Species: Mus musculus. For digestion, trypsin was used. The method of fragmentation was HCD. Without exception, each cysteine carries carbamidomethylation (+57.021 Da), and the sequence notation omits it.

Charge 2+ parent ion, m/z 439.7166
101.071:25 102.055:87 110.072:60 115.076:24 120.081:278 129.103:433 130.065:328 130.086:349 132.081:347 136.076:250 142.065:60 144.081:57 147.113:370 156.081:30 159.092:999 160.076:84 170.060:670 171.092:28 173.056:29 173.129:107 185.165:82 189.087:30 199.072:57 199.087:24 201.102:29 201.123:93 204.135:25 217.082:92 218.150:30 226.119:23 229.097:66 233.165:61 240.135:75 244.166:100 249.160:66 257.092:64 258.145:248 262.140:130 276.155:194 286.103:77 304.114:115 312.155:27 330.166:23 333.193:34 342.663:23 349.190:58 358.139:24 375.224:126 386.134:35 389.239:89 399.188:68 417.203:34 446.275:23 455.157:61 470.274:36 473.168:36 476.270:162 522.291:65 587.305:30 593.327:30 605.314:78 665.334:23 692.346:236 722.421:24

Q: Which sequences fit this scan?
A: WSESLEK
Probability correct: 0.99

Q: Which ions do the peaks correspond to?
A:
102.055: imm(E)
129.103: y1-H2O
130.086: y1-NH3
147.113: y1
159.092: imm(W)
258.145: y2-H2O
276.155: y2
286.103: int. SES-H2O
304.114: int. SES
312.155: int. ESL-H2O
330.166: int. ESL
389.239: y3
476.270: y4
587.305: y5-H2O
605.314: y5
692.346: y6
Likely interfering peptide: DGNAFLDK (2+), giving b2 173.056, y2 262.140, b4 358.139, y3 375.224, y4 522.291, y5 593.327